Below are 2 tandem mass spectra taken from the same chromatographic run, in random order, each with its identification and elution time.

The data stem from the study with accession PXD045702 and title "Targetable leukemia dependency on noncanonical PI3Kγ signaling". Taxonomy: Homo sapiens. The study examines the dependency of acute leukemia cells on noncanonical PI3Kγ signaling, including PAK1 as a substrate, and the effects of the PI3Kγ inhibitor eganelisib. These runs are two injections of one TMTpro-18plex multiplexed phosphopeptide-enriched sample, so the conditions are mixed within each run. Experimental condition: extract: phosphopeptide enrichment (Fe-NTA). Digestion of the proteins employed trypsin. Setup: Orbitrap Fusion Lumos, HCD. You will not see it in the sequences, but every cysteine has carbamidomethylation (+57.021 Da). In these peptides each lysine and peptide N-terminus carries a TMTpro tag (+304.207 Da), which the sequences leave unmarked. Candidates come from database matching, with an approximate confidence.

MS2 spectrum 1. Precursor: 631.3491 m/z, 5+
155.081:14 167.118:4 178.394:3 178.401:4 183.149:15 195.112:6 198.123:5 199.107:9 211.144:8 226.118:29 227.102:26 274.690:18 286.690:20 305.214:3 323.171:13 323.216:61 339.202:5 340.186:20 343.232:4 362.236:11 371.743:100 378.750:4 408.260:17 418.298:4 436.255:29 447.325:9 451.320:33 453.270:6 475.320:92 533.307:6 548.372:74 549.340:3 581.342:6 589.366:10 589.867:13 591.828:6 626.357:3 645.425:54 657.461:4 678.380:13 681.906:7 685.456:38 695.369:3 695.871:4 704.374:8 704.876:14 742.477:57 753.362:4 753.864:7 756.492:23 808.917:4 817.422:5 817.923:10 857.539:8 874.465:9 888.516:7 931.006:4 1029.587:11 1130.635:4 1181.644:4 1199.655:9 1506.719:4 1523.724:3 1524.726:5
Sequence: GIPLATGDTS[+79.9663]PEPELLPGAPLPPPK
Match confidence: secure, 98%
Annotated peaks: 451.32 [y1]; 548.37 [y2]; 274.69 [y2(2+)]; 645.43 [y3]; 323.22 [y3(2+)]; 742.48 [y4]; 371.74 [y4(2+)]; 589.37 [y9(2+)]; 362.24 [b1]; 475.32 [b2]; 685.46 [b4]; 756.49 [b5]; 857.54 [b6]; 1029.59 [b8]; 1130.64 [b9]; 1523.72 [b12]; 1199.66 [b10-H3PO4]; 447.33 [a2]; 657.46 [a4]; 155.08 [internal PG]; 167.12 [internal PP-CO]; 183.15 [internal IP-CO]; 195.11 [internal PP]; 199.11 [internal PE-CO]; 211.14 [internal IP]; 226.12 [internal PGA]; 227.10 [internal PE]; 323.17 [internal PGAP]; 339.20 [internal LPGA]; 340.19 [internal PEL]; 436.26 [internal PGAPL]; 453.27 [internal PELL]; 533.31 [internal PGAPLP]; 305.21 [intact tag]; 589.87 [y9(2+) iso1]; 1524.73 [b12 iso1]
RT (min): 128.7

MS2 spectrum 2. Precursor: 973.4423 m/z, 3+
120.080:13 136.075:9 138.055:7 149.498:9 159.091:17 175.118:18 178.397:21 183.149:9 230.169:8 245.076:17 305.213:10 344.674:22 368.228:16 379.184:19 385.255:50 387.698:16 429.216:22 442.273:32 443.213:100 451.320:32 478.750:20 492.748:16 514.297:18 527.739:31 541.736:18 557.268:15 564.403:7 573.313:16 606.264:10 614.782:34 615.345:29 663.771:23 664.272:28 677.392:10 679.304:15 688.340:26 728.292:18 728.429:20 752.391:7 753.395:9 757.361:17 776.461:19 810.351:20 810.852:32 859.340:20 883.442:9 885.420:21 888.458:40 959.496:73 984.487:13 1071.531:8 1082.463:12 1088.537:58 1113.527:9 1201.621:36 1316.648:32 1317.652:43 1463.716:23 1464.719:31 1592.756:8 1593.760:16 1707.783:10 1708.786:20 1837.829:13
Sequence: HMDS[+79.9663]QVEDEFDLEACLTEPLR
Match confidence: probable, 90%
Annotated peaks: 175.12 [y1]; 385.26 [y3]; 514.30 [y4]; 615.35 [y5]; 728.43 [y6]; 888.46 [y7]; 959.50 [y8]; 1088.54 [y9]; 1201.62 [y10]; 1316.65 [y11]; 1463.72 [y12]; 1592.76 [y13]; 1707.78 [y14]; 442.27 [b1]; 573.31 [b2]; 688.34 [b3]; 344.67 [b3(2+)]; 1082.46 [b6]; 541.74 [b6(2+)]; 663.77 [b8(2+)]; 728.29 [b9(2+)]; 859.34 [b11(2+)]; 368.23 [y3-NH3]; 757.36 [b4-H3PO4]; 379.18 [b4-H3PO4(2+)]; 885.42 [b5-H3PO4]; 443.21 [b5-H3PO4(2+)]; 984.49 [b6-H3PO4]; 492.75 [b6-H3PO4(2+)]; 1113.53 [b7-H3PO4]; 557.27 [b7-H3PO4(2+)]; 614.78 [b8-H3PO4(2+)]; 679.30 [b9-H3PO4(2+)]; 810.35 [b11-H3PO4(2+)]; 245.08 [internal ED]; 120.08 [Imm-F]; 305.21 [intact tag]; 664.27 [b8(2+) iso1]; 810.85 [b11-H3PO4(2+) iso1]; 1317.65 [y11 iso1]; 1464.72 [y12 iso1]; 1708.79 [y14 iso1]
RT (min): 113.5